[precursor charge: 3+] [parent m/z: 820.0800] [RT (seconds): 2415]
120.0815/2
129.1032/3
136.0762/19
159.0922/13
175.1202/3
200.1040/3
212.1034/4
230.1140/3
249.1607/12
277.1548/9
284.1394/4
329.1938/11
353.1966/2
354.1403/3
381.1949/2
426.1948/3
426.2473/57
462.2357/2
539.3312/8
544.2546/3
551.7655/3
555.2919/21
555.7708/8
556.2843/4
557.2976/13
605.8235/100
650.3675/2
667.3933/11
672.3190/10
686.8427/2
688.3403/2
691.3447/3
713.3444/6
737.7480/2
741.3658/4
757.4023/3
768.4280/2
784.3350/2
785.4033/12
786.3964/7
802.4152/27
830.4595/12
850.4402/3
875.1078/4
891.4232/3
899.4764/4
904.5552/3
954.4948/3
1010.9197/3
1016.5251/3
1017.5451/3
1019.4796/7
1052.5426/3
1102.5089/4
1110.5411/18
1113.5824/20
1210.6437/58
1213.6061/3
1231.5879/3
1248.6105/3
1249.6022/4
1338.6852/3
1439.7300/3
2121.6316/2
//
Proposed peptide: YLGQSAAEAQTQPPWYQLPPGR
Estimated confidence: 99%
Also possible: -
Chemical formula: C112H164N30O33
Error: +4.3 ppm
Source protein: Leukocyte receptor cluster member 1 (LENG1, Q96BZ8)
Neutral mass: 2457.218 Da
Order not shown by the fragments: Y1-L2, G3-Q4, S5-A7, E8-A9, P20-G21
Peak annotations: {"y1": 175.12, "y3": 329.19, "y4": 426.25, "y5": 539.33, "y6": 667.39, "y7": 830.46, "y8": 1016.53, "y9": 1113.58, "y9++": 557.30, "y10": 1210.64, "y10++": 605.82, "y11": 1338.69, "y12": 1439.73, "b2": 277.15, "b4": 462.24, "b7": 691.34, "b9": 891.42, "b10": 1019.48, "b12": 1248.61, "y6-NH3": 650.37, "b11-H2O": 1102.51, "a2": 249.16, "int. AQ": 200.10, "int. QT-H2O": 212.10, "int. QT": 230.11, "int. PW": 284.14, "int. PPW": 381.19, "int. PPWY": 544.25, "int. PPWYQ": 672.32, "int. PPWYQL": 785.40, "immonium Y": 136.08, "immonium W": 159.09}

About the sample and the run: organism=Homo sapiens. The technique used to fragment the peptides was HCD.